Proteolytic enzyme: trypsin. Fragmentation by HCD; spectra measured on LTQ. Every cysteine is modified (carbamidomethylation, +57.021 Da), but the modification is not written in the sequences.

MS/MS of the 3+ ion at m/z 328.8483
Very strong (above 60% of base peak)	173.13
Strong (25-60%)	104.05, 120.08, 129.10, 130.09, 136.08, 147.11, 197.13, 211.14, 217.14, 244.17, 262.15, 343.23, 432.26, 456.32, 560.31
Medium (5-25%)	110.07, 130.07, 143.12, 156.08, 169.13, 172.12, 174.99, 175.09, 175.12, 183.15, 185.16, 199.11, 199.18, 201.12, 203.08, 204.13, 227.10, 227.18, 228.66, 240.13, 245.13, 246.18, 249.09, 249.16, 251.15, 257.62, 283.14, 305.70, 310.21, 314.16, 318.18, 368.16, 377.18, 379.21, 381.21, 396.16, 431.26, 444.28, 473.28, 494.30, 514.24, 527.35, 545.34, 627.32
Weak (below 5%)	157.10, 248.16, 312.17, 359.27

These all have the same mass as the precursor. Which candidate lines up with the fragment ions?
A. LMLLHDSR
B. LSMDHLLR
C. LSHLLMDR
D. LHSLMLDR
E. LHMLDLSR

A

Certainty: confident, 99%
Labelled peaks: 175.12 -> y1, 262.15 -> y2, 377.18 -> y3, 514.24 -> y4, 257.62 -> y4^2, 627.32 -> y5, 314.16 -> y5^2, 245.13 -> b2, 217.14 -> a2, 104.05 -> Imm-M, 110.07 -> Imm-H